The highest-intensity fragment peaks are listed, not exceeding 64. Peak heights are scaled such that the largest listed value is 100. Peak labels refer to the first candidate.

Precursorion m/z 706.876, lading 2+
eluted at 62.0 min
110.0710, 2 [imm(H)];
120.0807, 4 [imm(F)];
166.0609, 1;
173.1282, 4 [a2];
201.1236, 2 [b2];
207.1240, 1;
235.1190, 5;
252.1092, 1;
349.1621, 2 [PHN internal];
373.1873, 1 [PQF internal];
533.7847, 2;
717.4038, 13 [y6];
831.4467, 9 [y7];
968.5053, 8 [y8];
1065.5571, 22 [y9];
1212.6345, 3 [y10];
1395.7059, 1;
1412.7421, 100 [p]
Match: SLFPHNPQFIGR
Chance of being right: 90%
Elemental formula: C66H97N19O16; Theoretical neutral mass: 1411.7361 Da; Cleavages seen: 5 of 11; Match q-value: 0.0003; Protein match: Ribosome production factor 1 (RPF1, Q9H9Y2); Position in protein: 265-276; Organism: Homo sapiens

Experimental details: In terms of species, the sample is from Homo sapiens. The sample: run type: fraction series; strain: SK-N-MC expressing HLA-A*02:01; material: cells; health: Ewing sarcoma; treatment: untreated; extract: HLA class I peptides (bb7.2 immunoprecipitation); fraction: 3. Undigested sample; no protease applied. Data were collected on Orbitrap Fusion.